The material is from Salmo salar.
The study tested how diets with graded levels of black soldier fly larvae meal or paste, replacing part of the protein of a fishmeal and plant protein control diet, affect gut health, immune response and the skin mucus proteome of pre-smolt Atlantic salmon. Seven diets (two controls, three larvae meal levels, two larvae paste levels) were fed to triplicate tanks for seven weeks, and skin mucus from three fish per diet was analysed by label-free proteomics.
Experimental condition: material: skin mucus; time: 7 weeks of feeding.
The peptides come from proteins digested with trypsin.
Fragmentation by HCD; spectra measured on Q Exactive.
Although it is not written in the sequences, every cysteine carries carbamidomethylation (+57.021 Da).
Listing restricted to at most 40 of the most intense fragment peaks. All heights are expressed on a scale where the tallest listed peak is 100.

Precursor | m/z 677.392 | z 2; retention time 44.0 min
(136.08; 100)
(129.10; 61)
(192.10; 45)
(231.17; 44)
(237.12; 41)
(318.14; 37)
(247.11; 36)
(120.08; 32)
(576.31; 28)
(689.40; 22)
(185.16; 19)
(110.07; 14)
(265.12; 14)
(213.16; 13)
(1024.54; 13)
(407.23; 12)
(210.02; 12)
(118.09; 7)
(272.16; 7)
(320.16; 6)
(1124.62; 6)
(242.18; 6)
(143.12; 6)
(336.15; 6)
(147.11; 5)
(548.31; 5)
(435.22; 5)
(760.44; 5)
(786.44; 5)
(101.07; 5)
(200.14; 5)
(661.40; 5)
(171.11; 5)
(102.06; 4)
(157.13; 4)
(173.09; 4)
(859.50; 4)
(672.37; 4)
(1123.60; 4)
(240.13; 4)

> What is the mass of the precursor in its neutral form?
In daltons, 1352.769, from (m/z − 1.00728) × 2.

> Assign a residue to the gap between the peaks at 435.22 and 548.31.
The peaks are 113.09 apart, matching leucine or isoleucine (L/I) with residue mass 113.08.

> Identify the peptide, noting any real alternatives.
YTAVLKQYGVLV 0.99

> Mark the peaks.
118.09 -> y1, 231.17 -> y2, 265.12 -> b2, 336.15 -> b3, 435.22 -> b4, 548.31 -> b5, 1024.54 -> b9, 1123.60 -> b10, 213.16 -> y2-18, 247.11 -> b2-18, 318.14 -> b3-18, 786.44 -> b7-18, 237.12 -> a2, 407.23 -> a4, 143.12 -> int. AV-28, 171.11 -> int. AV, 173.09 -> int. TA, 242.18 -> int. LK, 272.16 -> int. TAV, 320.16 -> int. YGV, 101.07 -> immonium Q, 136.08 -> immonium Y

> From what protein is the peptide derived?
Large ribosomal subunit protein uL13 (RL13A, C0H7C9), residues 237 to 248; the same sequence is also encoded elsewhere (other genes: 1).

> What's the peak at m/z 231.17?
At m/z 231.17 the ion is y2, which denotes the last 2 residues (LV), charge 1+.